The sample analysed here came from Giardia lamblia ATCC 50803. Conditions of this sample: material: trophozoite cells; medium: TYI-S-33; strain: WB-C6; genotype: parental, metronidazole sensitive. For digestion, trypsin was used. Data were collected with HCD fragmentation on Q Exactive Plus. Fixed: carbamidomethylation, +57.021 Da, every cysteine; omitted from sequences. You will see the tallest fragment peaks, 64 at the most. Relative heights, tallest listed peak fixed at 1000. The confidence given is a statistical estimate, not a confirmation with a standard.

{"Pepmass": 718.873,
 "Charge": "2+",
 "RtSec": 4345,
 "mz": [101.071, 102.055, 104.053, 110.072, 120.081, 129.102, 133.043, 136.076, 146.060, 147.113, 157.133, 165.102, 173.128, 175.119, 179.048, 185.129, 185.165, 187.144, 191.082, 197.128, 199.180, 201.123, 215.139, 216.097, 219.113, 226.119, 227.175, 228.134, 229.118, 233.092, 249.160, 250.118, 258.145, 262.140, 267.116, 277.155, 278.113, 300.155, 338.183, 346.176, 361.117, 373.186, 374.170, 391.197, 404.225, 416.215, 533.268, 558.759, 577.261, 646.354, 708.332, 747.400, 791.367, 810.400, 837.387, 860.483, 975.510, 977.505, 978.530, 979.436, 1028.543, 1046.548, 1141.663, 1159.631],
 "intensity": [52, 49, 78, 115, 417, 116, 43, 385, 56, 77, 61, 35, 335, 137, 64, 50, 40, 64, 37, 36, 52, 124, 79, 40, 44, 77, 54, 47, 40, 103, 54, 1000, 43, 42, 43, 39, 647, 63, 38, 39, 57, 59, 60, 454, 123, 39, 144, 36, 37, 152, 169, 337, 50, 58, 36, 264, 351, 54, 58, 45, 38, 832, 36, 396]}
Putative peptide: NYIADLTIETQR
Conf.: 0.99
Modifications: none; Formula: C62H101N17O22; Calculated mass: 1435.7307 Da; Share of listed intensity explained: 70%; From protein: Uncharacterized protein (GL50803_006464, A8B467); Protein positions: 699-710; Order not fixed by the main ion series: N1-Y2, T10-Q11
Ions assigned: 101.071: imm. Q | 102.055: imm. E | 136.076: imm. Y | 157.133: IA-CO internal | 175.119: y1+ | 185.129: IA internal | 187.144: LT-CO internal | 197.128: LT-H2O internal | 201.123: DL-CO internal | 215.139: LT internal | 229.118: DL internal | 249.160: YI-CO internal | 250.118: a2+ | 277.155: YI internal | 278.113: b2+ | 300.155: IAD internal | 373.186: b3-H2O+ | 374.170: b3-NH3+ | 391.197: b3+ | 404.225: y3+ | 533.268: y4+ | 577.261: b5+ | 646.354: y5+ | 747.400: y6+ | 860.483: y7+ | 975.510: y8+ | 1028.543: y9-H2O+ | 1046.548: y9+ | 1159.631: y10+